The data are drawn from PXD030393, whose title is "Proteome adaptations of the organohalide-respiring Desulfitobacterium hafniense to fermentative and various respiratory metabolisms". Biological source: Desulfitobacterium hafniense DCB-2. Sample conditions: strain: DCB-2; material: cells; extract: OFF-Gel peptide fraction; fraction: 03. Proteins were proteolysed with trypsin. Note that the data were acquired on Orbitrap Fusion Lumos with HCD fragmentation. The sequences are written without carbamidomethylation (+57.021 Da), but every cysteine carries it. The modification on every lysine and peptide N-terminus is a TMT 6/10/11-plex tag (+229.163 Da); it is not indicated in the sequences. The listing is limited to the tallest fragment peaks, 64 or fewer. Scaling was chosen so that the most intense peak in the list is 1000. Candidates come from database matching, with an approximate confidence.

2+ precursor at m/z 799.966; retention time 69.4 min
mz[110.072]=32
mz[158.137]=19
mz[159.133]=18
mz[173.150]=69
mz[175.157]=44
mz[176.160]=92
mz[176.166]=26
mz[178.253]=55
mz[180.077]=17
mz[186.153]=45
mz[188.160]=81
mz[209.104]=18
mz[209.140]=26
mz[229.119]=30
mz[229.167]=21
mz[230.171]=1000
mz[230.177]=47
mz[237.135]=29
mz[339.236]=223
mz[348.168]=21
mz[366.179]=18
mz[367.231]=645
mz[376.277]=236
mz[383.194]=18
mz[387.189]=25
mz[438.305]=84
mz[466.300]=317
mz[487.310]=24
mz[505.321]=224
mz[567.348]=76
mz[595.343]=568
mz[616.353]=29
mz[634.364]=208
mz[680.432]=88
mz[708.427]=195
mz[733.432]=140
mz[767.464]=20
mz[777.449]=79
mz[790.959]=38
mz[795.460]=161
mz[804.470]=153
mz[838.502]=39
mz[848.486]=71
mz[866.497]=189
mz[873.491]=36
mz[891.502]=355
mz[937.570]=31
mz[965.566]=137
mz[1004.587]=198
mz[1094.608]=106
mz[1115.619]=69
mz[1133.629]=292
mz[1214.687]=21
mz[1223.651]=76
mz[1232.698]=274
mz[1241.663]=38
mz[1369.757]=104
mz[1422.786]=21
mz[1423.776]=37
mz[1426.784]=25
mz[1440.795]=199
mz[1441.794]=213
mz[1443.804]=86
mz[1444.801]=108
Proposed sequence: HVEISAVEEK
Match confidence: confident, 99%
Chemical formula: C65[13C]8H121N15[15N]2O22
Calculated mass: 1597.9081 Da
Bonds covered: 9 of 9
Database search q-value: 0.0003
From protein: Alanine--glyoxylate transaminase (Dhaf_4850, B8G0A9)
Protein positions: 114-123
Organism: Desulfitobacterium hafniense
Measured neutral mass: 1597.917 Da
Order not fixed by the main ion series: none
Fragment assignments: y(1) 376.277 | y(2) 505.321 | y(3) 634.364 | y(4) 733.432 | y(5) 804.470 | y(6) 891.502 | y(7) 1004.587 | y(8) 1133.629 | y(9) 1232.698 | b(1) 367.231 | b(2) 466.300 | b(3) 595.343 | b(4) 708.427 | b(5) 795.460 | b(6) 866.497 | b(7) 965.566 | b(8) 1094.608 | b(9) 1223.651 | y(2)-H2O 487.310 | y(3)-H2O 616.353 | y(6)-H2O 873.491 | y(8)-H2O 1115.619 | y(9)-H2O 1214.687 | b(5)-H2O 777.449 | b(6)-H2O 848.486 | a(1) 339.236 | a(2) 438.305 | a(3) 567.348 | a(4) 680.432 | a(5) 767.464 | a(6) 838.502 | a(7) 937.570 | prec-H2O++ 790.959 | int. VE 229.119 | int. SAVE 387.189 | imm H 110.072 | intact tag 230.171